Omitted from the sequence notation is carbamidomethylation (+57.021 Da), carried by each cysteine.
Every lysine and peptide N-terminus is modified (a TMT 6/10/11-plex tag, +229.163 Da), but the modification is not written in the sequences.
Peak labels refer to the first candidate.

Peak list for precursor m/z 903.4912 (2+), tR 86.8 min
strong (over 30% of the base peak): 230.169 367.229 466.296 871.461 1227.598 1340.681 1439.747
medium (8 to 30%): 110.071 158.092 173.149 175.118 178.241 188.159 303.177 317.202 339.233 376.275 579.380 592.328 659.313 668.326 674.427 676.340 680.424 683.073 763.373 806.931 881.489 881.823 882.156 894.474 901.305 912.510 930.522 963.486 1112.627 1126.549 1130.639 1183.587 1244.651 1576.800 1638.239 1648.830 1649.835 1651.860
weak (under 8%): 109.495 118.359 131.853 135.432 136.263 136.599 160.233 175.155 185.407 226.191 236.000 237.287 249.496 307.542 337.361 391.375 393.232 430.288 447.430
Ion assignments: 175.118 -> y1 +R, 303.177 -> y2 +Q, 676.340 -> y5 +PFE, 763.373 -> y6 +S, 963.486 -> y8 +SL, 1126.549 -> y9 +Y, 1227.598 -> y10 +T, 1340.681 -> y11 +I, 1439.747 -> y12 +V, 367.229 -> b1 +H, 466.296 -> b2 +V, 579.380 -> b3 +I, 680.424 -> b4 +T, 930.522 -> b6 +YS, 1130.639 -> b8 +LS, 158.092 -> y1-NH3, 659.313 -> y5-NH3, 912.510 -> b6-H2O, 1112.627 -> b8-H2O, 339.233 -> a1, 110.071 -> immonium H, 230.169 -> cleaved tag
Likeliest peptide: HVITYSLSPFEQR
Conf.: confident
PTMs: only the fixed ones
Elemental formula: C80[13C]4H129N20[15N]O23
Calculated mass: 1804.9675 Da
Backbone bonds with an ion: 10 of 12
Order not fixed by the main ion series: P9-E11

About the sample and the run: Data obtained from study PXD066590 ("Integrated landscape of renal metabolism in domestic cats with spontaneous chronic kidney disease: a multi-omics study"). Taxonomy: Felis catus. Experimental condition: material: kidney cortex. Protein cleavage by trypsin. The measurements were made on Orbitrap Fusion Lumos.